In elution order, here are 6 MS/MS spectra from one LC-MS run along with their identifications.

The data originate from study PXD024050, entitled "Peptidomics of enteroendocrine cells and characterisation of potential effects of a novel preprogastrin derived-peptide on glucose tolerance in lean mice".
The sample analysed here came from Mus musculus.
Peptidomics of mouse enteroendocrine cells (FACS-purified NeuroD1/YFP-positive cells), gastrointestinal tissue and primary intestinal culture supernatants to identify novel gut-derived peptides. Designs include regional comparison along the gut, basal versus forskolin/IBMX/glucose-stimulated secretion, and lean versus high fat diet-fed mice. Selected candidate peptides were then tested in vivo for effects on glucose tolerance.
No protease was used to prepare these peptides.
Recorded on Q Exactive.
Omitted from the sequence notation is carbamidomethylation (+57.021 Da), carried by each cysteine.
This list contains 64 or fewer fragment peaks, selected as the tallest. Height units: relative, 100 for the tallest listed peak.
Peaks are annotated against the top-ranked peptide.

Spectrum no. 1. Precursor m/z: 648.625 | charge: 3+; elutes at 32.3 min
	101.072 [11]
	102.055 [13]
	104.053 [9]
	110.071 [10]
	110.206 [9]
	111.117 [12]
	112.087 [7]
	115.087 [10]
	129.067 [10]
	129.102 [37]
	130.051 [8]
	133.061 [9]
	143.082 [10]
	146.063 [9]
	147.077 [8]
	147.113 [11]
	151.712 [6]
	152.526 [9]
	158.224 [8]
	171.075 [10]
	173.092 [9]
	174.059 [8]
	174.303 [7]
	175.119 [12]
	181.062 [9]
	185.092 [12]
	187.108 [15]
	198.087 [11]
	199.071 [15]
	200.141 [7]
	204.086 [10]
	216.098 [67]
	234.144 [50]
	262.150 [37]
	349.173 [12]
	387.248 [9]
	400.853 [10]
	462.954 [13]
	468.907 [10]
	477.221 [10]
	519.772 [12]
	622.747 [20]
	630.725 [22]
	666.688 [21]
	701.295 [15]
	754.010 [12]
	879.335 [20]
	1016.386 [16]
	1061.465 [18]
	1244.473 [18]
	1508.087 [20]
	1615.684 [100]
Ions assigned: {"y1+": 175.12, "y2+": 262.15, "y7+": 879.34, "y8+": 1016.39, "y10++": 622.75, "y14+": 1615.68, "b2+": 216.10, "b2-H2O+": 198.09, "b2-NH3+": 199.07, "imm(Q)": 101.07, "imm(E)": 102.06, "imm(H)": 110.07, "imm(R-NH3)": 112.09}
Candidate: TNLSQGVVEHEEDEDSR
Confidence in the match: probable, 90%

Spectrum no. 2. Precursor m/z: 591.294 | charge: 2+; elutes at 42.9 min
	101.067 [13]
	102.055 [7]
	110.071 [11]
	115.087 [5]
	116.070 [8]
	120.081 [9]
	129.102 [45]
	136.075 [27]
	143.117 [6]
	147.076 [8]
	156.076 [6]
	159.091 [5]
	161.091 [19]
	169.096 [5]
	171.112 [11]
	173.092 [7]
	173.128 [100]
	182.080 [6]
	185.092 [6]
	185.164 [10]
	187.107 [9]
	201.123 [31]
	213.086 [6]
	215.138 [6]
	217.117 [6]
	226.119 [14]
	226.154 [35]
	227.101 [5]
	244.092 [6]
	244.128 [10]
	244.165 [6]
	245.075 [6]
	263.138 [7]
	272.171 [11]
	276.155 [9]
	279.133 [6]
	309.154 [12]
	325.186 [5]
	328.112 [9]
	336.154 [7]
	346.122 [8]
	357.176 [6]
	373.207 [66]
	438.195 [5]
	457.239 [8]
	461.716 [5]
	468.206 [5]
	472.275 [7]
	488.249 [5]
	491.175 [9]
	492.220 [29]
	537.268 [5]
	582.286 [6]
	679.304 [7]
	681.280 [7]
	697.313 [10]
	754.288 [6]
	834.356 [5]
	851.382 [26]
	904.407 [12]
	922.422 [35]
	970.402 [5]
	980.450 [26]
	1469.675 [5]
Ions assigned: {"y2+": 161.09, "b3+": 357.18, "b5+": 582.29, "b6+": 697.31, "b8+": 851.38, "b9+": 922.42, "b4-NH3+": 468.21, "b6-H2O+": 679.30, "b8-NH3+": 834.36, "b9-H2O+": 904.41}
Candidate: QLDQPDPGAVAA
Confidence in the match: secure, 99%

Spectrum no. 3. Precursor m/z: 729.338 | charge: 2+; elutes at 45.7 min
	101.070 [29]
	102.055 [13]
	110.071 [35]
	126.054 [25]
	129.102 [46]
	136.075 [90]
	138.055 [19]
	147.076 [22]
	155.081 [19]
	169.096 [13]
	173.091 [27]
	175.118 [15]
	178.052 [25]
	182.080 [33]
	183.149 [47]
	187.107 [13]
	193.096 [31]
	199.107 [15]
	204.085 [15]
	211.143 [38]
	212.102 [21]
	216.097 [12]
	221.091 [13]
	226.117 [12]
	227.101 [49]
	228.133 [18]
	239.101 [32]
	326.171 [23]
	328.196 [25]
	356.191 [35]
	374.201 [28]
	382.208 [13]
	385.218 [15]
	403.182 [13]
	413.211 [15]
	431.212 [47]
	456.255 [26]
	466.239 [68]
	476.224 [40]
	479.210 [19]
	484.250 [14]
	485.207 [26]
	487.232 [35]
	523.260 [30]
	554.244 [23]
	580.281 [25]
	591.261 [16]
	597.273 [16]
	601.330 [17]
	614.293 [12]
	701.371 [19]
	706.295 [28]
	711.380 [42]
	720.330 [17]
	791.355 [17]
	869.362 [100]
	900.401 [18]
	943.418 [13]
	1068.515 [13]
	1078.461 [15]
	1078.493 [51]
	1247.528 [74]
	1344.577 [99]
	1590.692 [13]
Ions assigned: {"y1+": 182.08, "y2+": 239.10, "y8+": 869.36, "y12+": 1247.53, "y13+": 1344.58, "b2+": 211.14, "y2-H2O+": 221.09, "a2+": 183.15, "p-H2O++": 720.33, "int. PPSGH": 476.22, "imm(E)": 102.06, "imm(H)": 110.07, "imm(Y)": 136.08}
Candidate: IPPSGHPPESGYGY
Confidence in the match: probable, 90%

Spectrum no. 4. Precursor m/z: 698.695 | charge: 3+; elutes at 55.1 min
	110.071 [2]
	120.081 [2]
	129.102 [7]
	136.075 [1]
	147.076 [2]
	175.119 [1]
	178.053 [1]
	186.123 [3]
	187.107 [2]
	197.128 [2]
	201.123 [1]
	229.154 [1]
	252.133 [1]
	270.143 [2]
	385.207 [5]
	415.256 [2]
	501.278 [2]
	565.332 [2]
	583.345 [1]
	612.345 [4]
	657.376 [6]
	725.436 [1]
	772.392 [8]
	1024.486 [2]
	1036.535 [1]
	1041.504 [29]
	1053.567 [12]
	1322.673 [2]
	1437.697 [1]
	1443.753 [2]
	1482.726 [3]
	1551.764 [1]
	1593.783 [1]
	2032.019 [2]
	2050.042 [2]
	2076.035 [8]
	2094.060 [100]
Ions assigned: {"y1+": 175.12, "y5+": 501.28, "y6+": 657.38, "y10+": 1041.50, "y14+": 1482.73, "b5+": 612.35, "b6+": 725.44, "b9+": 1053.57, "b12+": 1322.67, "b13+": 1437.70, "b14+": 1593.78, "y10-NH3+": 1024.49, "b2-NH3++": 120.08, "b9-NH3+": 1036.54, "p+": 2094.06}
Candidate: RVLQDLVNDGPDDRPAGTR
Confidence in the match: probable, 90%

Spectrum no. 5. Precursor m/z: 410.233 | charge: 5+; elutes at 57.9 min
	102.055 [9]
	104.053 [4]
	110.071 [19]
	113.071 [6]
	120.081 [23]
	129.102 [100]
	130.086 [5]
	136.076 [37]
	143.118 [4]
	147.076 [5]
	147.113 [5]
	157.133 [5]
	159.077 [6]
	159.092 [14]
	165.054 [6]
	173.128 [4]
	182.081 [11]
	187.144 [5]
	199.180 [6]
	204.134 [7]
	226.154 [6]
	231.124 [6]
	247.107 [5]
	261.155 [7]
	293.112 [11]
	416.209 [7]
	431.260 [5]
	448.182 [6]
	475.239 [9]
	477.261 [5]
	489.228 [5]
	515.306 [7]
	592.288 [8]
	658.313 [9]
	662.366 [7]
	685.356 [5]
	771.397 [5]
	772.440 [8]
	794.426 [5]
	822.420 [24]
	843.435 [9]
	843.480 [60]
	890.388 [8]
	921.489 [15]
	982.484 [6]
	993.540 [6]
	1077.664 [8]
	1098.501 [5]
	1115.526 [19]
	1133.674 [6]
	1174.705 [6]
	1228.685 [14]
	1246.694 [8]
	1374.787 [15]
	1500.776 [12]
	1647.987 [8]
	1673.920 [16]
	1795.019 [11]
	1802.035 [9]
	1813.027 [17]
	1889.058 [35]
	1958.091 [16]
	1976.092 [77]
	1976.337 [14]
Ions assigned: {"y1+": 182.08, "y3+": 448.18, "y7+": 843.44, "y10+": 1246.69, "y11+": 1374.79, "y14+": 1673.92, "y15+": 1802.04, "y16+": 1889.06, "y17+": 1976.09, "b2+": 159.08, "b5+": 489.23, "y2-H2O+": 293.11, "y10-H2O+": 1228.69, "y17-H2O+": 1958.09, "imm(E)": 102.06, "imm(H)": 110.07, "imm(F)": 120.08, "imm(Y)": 136.08}
Candidate: ASSKDAIKKKFPGIKHEY
Confidence in the match: secure, 99%

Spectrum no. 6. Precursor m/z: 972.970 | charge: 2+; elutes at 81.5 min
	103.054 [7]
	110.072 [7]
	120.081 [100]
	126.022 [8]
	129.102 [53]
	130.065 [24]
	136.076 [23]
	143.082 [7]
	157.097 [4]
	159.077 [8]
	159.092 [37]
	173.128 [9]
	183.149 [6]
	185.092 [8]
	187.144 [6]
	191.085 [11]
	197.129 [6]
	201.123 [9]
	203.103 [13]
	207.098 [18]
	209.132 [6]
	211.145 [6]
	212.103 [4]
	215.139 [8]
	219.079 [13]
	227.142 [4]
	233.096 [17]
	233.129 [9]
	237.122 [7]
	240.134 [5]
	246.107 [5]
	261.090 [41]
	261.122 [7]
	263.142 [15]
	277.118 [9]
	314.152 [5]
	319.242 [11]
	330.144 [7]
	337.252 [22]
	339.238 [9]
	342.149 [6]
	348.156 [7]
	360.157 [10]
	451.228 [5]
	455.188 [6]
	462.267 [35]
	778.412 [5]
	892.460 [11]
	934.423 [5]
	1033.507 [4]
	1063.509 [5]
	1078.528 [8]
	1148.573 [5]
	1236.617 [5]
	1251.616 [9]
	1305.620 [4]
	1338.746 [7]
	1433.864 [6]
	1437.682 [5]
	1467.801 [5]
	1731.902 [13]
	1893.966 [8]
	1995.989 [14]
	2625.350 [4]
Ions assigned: {"y2+": 263.14, "b2+": 261.09, "b3+": 360.16, "b10+": 1251.62, "b11+": 1437.68, "b3-H2O+": 342.15, "a2+": 233.10, "int. SAS": 246.11, "int. PLK": 339.24, "int. PLKYFE": 778.41, "imm(F)": 120.08, "imm(Y)": 136.08, "imm(W)": 159.09}
Candidate: EMVPLKYFENWSASMI
Confidence in the match: probable, 90%